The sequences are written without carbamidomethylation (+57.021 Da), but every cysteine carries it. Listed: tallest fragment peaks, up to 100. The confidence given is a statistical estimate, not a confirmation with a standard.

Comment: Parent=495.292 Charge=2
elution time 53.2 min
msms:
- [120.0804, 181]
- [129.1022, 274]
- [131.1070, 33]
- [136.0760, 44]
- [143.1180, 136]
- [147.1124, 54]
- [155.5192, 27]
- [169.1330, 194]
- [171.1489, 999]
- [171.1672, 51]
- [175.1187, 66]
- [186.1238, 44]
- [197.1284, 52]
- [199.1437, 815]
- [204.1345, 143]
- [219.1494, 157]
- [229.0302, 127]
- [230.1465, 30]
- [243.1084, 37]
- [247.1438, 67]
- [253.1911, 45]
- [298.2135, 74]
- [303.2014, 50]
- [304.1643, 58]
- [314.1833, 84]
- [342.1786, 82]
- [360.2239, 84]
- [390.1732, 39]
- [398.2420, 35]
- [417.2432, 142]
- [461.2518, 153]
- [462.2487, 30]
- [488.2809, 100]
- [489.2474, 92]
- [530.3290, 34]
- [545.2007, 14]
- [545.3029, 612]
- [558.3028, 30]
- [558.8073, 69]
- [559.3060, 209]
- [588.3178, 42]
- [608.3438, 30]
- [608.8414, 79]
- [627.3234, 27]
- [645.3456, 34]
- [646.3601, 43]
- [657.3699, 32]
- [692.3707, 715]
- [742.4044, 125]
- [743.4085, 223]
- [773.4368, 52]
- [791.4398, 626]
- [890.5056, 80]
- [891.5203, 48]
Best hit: VVVFGAGGVGK
Probability: 99%
PTMs: none
Intensity explained: 69%
Backbone bonds with an ion: 10 of 10
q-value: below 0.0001
From protein: GTP-binding protein Di-Ras1 (DIRAS1, O95057)
Neutral mass: 988.569 Da
Matched peaks:
mz,ion
120.0804,imm F
129.1022,y1-H2O
147.1124,y1
171.1489,a2
186.1238,y2-H2O
199.1437,b2
204.1345,y2
219.1494,internal-VF-CO
243.1084,internal-GAGG
247.1438,internal-VF
298.2135,b3
303.2014,y3
304.1643,internal-VFG
360.2239,y4
417.2432,y5
488.2809,y6
545.3029,y7
692.3707,y8
791.4398,y9
890.5056,y10

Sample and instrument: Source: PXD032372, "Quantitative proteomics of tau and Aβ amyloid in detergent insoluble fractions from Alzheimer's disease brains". Derived from Homo sapiens. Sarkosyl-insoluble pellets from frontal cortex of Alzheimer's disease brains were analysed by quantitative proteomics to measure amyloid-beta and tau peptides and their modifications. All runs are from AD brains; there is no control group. Sample details: material: frontal cortex; clinical group: Alzheimer's disease. The protease here was trypsin. Acquisition details: instrument Orbitrap Eclipse, fragmentation HCD.